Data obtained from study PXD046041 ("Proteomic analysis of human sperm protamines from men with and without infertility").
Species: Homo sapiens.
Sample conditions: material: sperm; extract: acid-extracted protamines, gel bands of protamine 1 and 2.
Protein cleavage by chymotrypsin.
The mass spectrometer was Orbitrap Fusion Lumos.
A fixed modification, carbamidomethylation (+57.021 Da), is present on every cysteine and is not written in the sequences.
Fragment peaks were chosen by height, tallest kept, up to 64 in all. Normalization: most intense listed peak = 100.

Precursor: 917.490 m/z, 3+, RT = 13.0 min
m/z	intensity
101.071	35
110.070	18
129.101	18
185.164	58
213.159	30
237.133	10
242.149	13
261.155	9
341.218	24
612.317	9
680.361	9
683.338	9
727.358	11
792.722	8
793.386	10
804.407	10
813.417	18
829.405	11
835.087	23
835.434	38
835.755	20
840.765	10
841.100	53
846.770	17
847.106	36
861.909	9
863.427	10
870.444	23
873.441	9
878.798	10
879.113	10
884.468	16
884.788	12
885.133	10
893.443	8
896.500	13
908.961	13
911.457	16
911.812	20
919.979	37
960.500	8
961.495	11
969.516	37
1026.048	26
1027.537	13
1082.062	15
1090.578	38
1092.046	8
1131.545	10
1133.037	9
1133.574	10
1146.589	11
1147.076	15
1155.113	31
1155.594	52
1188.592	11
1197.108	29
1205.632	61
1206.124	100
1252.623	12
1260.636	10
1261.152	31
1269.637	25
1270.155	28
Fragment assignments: 261.155 is y2 +NK, 727.358 is y6, 813.417 is y13++, 870.444 is y14++ +N, 919.979 is y15++ +V, 969.516 is y16++ +V, 1026.048 is y17++ +L, 1090.578 is y18++ +E, 1155.113 is y19++ +E, 1205.632 is y20++ +T, 1269.637 is y21++ +Q, 846.770 is y21+++, 884.468 is y22+++ +L, 213.159 is b2 +VL, 341.218 is b3 +Q, 129.101 is y1-H2O, 612.317 is y10-H2O++, 804.407 is y13-H2O++, 911.457 is y15-NH3++, 960.500 is y16-H2O++, 1082.062 is y18-NH3++, 1146.589 is y19-NH3++, 1197.108 is y20-NH3++, 1260.636 is y21-H2O++, 1261.152 is y21-NH3++, 185.164 is a2, 911.812 is precursor-NH3+++, 242.149 is internal-LQ, 101.071 is immonium Q, 110.070 is immonium H, 847.106 is y21+++ isotope, 1206.124 is y20++ isotope
Potential peptides:
- VLQTEELVVNKQQRETKNSHQNK 99%
Modified residues: none; Explained intensity: 63%; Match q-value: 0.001; From protein: Semenogelin-2 (SEMG2, Q02383); Position in protein: 195-217; Measured neutral mass: 2749.448 Da; Stretches of unproven order: K11-K17, N18-Q21, N22-K23